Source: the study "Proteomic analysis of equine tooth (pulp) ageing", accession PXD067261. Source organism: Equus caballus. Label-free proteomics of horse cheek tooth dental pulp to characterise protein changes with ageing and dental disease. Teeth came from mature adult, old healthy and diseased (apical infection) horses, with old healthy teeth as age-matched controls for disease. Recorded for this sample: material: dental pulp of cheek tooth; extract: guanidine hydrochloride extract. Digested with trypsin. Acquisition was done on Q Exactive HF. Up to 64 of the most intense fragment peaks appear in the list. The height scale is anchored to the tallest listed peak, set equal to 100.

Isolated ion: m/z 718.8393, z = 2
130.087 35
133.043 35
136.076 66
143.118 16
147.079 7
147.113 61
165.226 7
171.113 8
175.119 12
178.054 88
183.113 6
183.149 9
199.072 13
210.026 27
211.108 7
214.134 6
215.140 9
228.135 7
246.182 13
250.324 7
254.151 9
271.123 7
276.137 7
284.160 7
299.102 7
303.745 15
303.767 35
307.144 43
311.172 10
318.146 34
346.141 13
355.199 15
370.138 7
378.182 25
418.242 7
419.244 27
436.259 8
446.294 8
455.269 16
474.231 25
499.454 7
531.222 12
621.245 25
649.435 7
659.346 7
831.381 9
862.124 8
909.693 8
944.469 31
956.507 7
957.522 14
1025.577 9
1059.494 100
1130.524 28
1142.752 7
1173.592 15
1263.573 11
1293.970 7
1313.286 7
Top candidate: C[Pyro-carbamidomethyl]TGYRPIIDAC[Carbamidomethyl]K, 65%; or another sequence or form, 35%
Measured neutral mass: 1435.664 Da
Annotation:
  147.113 y1
  307.144 y2
  378.182 y3
  621.245 b5
  831.381 b7
  944.469 b8
  1059.494 b9
  1130.524 b10
  130.087 y1-NH3
  133.043 C(cam) immonium
  136.076 Y immonium